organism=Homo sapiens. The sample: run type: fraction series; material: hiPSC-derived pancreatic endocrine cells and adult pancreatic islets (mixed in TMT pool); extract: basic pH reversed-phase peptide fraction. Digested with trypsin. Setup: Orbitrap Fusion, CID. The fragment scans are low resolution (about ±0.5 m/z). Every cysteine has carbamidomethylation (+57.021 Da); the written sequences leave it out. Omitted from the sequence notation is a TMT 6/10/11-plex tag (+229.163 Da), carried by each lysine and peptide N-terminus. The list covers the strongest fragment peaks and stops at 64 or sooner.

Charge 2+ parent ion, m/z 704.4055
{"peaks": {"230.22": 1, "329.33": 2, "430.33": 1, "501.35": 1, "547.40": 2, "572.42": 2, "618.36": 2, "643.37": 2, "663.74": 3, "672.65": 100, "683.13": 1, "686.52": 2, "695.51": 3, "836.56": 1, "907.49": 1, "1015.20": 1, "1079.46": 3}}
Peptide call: VTAAAM[Oxidation]AGNK 90%
Modified residues: oxidation on M6; Chemical formula: C54[13C]8H108N14[15N]2O18S; Calculated monoisotopic mass: 1406.7957 Da; Precursor mass error: +0.5 ppm; Matched intensity: 10%; Bond coverage: 6 of 9; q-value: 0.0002; Source protein: Nucleoprotein TPR (TPR, P12270); Protein positions: 1681-1690; Species: Homo sapiens; Residues the ladder does not order: A5-M6, G8-K10
Ion assignments:
| m/z | ion |
|---|---|
| 430.33 | b2 |
| 501.35 | b3 |
| 547.40 | y3 |
| 572.42 | b4 |
| 618.36 | y4 |
| 695.51 | prec-18(2+) |
| 1079.46 | y9 |